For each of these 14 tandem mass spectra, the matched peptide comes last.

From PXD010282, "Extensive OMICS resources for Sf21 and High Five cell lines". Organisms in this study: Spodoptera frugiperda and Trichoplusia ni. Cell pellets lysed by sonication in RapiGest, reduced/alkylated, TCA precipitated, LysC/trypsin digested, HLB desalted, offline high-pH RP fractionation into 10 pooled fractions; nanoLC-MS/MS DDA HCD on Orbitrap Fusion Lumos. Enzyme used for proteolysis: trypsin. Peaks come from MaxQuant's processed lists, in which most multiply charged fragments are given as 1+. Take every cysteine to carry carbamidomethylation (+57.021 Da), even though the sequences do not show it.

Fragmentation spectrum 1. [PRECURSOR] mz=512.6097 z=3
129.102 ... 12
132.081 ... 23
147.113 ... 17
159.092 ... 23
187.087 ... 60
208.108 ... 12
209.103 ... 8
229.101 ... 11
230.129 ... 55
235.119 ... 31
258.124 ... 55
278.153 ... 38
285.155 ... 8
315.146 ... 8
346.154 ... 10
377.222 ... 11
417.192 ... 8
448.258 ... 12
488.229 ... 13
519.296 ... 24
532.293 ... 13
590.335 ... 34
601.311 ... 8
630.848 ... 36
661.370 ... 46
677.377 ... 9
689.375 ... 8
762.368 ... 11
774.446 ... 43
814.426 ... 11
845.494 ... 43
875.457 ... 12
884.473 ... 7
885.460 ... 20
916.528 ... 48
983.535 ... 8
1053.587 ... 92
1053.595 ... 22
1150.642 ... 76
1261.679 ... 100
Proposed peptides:
- AWQPHAALAAAAVMK (confidence 99%)
Peaks accounted for: 1261.679 y13-NH3; 1053.587 y11; 1150.642 y12; 258.124 b2; 230.129 a2; 916.528 y10; 661.370 y7; 845.494 y9; 278.153 y2; 590.335 y6; 235.119 int PH; 519.296 y5; 159.092 immonium W; 147.113 y1; 448.258 y4; 129.102 y1-H2O; 875.457 b8; 377.222 y3; 762.368 b7; 209.103 int HA; 285.155 int AAAA; 315.146 int WQ

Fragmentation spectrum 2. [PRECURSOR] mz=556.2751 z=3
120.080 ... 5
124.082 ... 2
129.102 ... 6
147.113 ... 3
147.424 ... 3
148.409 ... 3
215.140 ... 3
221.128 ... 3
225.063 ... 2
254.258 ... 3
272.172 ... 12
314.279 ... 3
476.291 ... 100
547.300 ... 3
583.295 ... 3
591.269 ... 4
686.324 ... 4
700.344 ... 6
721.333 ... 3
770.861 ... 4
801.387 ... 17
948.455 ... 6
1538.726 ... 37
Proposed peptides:
- KPAGPMHFTANNEPR (confidence 90%)
Peaks accounted for: 1538.726 y14; 801.387 y7; 272.172 y2; 948.455 y8; 700.344 y6; 120.080 immonium F; 591.269 int PAGPMH; 721.333 y13²⁺

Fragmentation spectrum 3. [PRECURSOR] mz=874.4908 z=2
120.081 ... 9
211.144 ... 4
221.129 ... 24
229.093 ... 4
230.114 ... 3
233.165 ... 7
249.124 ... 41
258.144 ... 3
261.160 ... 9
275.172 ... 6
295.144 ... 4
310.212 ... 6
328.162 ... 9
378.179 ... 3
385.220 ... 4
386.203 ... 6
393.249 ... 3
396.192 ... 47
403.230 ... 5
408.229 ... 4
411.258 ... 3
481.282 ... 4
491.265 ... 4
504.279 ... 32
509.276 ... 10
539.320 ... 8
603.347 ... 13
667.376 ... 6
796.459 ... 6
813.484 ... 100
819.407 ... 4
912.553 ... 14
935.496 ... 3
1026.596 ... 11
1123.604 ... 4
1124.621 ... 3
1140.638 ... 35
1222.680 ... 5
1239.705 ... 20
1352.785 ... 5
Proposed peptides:
- TFFLVNNVPLVTQQK (confidence 99%)
Peaks accounted for: 813.484 y7; 396.192 b3; 249.124 b2; 1140.638 y10; 504.279 y4; 221.129 a2; 1239.705 y11; 912.553 y8; 603.347 y5; 1026.596 y9; 509.276 b4; 328.162 int VNN; 261.160 int FL; 120.081 immonium F; 539.320 int PLVTQ; 233.165 int FL-CO; 796.459 y7-NH3; 310.212 int VPL; 386.203 y3-NH3; 275.172 y2; 667.376 int PLVTQQ; 1352.785 y12; 403.230 y3; 1222.680 y11-NH3; 211.144 int PL; 1123.604 y10-NH3; 819.407 b7-NH3; 491.265 b4-H2O; 295.144 int FF; 385.220 y3-H2O; 481.282 a4; 408.229 int FFL; 229.093 int NN; 258.144 y2-NH3; 935.496 b8; 411.258 int PLVT; 230.114 int TQ; 378.179 b3-H2O

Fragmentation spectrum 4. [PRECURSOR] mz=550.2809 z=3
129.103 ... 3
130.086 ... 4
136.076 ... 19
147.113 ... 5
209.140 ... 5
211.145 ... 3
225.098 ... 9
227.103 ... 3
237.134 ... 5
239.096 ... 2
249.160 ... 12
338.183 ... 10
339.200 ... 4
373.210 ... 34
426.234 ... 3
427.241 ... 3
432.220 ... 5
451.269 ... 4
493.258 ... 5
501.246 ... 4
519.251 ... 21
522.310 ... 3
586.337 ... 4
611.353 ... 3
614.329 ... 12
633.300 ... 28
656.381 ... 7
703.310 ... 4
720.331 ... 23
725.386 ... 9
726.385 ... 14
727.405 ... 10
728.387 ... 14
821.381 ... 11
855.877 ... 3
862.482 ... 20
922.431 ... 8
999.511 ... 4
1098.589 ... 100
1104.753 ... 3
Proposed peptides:
- YLSHILTTSNSERQ (confidence 99%)
Peaks accounted for: 633.300 y5; 720.331 y6; 519.251 y4; 136.076 immonium Y; 249.160 a2; 614.329 b5; 821.381 y7; 338.183 int LSH; 727.405 b6; 922.431 y8; 432.220 y3; 703.310 y6-NH3; 586.337 a5; 501.246 b4; 451.269 int LSHI

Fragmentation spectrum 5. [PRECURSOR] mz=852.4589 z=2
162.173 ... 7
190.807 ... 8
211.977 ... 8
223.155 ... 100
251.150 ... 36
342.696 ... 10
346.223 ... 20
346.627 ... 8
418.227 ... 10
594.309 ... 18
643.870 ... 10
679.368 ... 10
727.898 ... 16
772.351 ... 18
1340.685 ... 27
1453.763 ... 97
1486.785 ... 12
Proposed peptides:
- HILGSIEHQTAVAEAK (confidence 90%)
Peaks accounted for: 223.155 a2; 1453.763 y14; 251.150 b2; 1340.685 y13; 346.223 b3-H2O; 594.309 b11²⁺; 1486.785 b14; 679.368 b13²⁺; 418.227 y4

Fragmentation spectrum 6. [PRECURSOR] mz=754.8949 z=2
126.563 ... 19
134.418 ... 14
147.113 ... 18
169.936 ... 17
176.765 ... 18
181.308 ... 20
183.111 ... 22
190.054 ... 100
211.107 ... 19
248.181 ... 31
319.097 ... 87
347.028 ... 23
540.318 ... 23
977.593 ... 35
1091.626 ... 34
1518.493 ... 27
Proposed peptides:
- (+42.01)-M(+15.99)EVNPLNIFFVK (confidence 99%)
Peaks accounted for: 190.054 b1; 319.097 b2; 1091.626 y9; 540.318 y4; 147.113 y1

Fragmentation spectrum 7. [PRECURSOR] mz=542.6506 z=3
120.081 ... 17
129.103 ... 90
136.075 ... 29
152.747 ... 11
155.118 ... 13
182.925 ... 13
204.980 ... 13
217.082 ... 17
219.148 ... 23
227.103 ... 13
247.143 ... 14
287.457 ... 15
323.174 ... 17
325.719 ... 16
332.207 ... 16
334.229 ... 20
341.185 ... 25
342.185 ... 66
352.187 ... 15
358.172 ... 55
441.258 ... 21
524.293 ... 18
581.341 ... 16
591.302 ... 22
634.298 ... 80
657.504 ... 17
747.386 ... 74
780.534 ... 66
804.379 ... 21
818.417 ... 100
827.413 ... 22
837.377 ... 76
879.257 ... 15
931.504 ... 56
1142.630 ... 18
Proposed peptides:
- KIDKPILALNCVGGK (confidence 90%)
Peaks accounted for: 818.417 y8; 129.103 y1-H2O; 634.298 y6; 747.386 y7; 931.504 y9; 341.185 int DKP

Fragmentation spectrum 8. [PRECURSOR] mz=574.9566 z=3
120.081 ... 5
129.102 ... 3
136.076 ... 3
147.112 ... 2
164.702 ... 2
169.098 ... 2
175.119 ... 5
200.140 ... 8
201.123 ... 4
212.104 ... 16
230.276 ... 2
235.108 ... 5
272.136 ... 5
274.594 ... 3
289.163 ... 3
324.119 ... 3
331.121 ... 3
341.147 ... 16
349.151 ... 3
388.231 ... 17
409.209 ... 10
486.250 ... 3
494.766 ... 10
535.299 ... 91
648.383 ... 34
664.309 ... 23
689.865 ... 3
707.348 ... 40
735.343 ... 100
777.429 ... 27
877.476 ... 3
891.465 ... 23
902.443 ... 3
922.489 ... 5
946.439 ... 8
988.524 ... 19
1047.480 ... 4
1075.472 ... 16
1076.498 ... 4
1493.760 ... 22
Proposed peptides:
- GDRYTAAPNEIFVNR (confidence 99%)
Peaks accounted for: 735.343 b7; 535.299 y4; 707.348 a7; 648.383 y5; 777.429 y6; 891.465 y7; 664.309 b6; 988.524 y8; 388.231 y3; 212.104 int PN; 341.147 int PNE; 494.766 y8²⁺; 946.439 b9; 272.136 y2-NH3; 175.119 y1; 120.081 immonium F; 136.076 immonium Y; 486.250 y8-NH3²⁺; 289.163 y2; 169.098 int AP

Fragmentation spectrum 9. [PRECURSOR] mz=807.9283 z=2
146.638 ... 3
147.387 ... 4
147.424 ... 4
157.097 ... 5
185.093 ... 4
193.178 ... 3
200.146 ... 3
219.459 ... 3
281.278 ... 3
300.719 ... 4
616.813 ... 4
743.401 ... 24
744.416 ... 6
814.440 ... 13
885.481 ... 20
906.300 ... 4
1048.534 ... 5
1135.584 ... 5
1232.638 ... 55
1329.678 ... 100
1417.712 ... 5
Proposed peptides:
- VVSPPSYAAPSSVPTR (confidence 90%)
Peaks accounted for: 1329.678 y13; 1232.638 y12; 743.401 y7; 885.481 y9; 814.440 y8; 1135.584 y11; 1048.534 y10; 157.097 int SP-CO; 185.093 int SP; 616.813 y12²⁺

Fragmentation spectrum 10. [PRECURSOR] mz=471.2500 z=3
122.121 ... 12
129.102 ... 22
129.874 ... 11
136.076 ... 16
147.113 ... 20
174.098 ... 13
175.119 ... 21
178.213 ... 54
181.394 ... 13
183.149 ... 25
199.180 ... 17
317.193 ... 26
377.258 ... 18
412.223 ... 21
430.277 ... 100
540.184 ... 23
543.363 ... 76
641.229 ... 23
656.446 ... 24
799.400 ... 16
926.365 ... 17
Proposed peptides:
- M(+15.99)HDGTTPLILAAR (confidence 99%)
Peaks accounted for: 430.277 y4; 543.363 y5; 317.193 y3; 656.446 y6; 641.229 b6-H2O; 540.184 b5-H2O; 175.119 y1; 377.258 y7²⁺

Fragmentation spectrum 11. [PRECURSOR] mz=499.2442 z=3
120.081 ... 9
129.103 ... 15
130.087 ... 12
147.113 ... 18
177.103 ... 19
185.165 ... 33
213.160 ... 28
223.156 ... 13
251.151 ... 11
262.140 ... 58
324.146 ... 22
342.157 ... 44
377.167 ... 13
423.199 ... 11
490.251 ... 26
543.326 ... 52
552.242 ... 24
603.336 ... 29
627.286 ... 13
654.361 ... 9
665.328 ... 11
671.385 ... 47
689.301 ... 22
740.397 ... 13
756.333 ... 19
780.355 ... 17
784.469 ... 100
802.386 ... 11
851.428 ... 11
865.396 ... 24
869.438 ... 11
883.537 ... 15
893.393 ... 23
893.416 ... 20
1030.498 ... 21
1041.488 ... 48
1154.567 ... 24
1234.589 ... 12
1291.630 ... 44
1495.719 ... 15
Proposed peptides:
- GFHIGDEHLLDDK (confidence 99%)
Peaks accounted for: 262.140 y2; 1041.488 y9; 342.157 b3; 1291.630 y11; 603.336 y5; 490.251 y4; 865.396 a8; 1154.567 y10; 893.393 b8; 324.146 b3-H2O; 177.103 a2; 756.333 b7; 147.113 y1; 129.103 y1-H2O; 1495.719 precursor; 740.397 y6; 377.167 y3; 223.156 int HI-CO; 627.286 b6; 1234.589 b11; 130.087 y1-NH3; 869.438 y7; 251.151 int HI; 851.428 y7-H2O; 423.199 int HIGD; 120.081 immonium F

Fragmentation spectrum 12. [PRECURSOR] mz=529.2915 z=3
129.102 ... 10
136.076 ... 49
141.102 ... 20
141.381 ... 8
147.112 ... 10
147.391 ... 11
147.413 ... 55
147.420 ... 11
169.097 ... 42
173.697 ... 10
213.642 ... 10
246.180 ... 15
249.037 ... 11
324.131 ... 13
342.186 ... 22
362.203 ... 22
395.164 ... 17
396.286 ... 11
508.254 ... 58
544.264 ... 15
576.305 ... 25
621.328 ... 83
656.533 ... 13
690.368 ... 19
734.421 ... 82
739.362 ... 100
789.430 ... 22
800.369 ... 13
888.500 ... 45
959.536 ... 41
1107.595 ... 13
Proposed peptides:
- DAHALLLLYDVTNK (confidence 99%)
Peaks accounted for: 739.362 y6; 621.328 b6; 734.421 b7; 508.254 b5; 136.076 immonium Y; 576.305 y5; 362.203 y3; 395.164 b4; 324.131 b3; 1107.595 b10-H2O; 147.112 y1; 129.102 y1-H2O

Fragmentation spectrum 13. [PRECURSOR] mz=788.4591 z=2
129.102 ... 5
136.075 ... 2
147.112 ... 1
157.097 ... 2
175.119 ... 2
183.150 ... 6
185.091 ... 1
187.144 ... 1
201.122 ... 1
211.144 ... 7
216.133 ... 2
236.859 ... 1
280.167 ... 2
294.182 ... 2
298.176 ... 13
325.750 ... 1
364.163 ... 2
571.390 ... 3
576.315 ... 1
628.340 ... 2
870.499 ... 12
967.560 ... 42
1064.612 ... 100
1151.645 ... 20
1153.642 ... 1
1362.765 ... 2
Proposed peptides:
- ITPLSPPPSDIVIAR (confidence 90%)
Peaks accounted for: 1064.612 y10; 967.560 y9; 1151.645 y11; 298.176 int PLS; 870.499 y8; 211.144 int PL; 183.150 int PL-CO; 571.390 y5; 280.167 int PLS-H2O; 175.119 y1; 157.097 int SP-CO; 294.182 b3-H2O; 185.091 int SP; 201.122 int LS; 576.315 y11²⁺; 187.144 a2

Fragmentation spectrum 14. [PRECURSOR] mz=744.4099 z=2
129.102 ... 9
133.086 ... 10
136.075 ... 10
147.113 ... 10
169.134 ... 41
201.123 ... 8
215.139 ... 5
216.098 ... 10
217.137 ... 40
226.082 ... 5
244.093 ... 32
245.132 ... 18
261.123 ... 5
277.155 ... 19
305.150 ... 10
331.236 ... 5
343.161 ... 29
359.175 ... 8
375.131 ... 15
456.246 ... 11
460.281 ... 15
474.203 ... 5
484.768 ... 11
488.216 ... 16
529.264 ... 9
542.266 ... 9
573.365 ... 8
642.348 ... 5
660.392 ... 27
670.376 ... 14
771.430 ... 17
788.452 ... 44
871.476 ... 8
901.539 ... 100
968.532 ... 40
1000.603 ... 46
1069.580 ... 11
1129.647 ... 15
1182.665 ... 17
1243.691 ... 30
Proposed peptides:
- LMNEVIQSIEAIK (confidence 99%)
Peaks accounted for: 901.539 y8; 1000.603 y9; 788.452 y7; 217.137 a2; 244.093 int NE; 1243.691 y11; 343.161 int NEV; 660.392 y6; 245.132 b2; 771.430 y7-NH3; 488.216 b4; 375.131 int MNE; 1129.647 y10; 460.281 y4; 456.246 int NEVI; 216.098 int QS; 147.113 y1; 129.102 y1-H2O; 573.365 y5; 359.175 b3; 201.123 int SI; 331.236 y3; 226.082 int NE-H2O; 474.203 int MNEV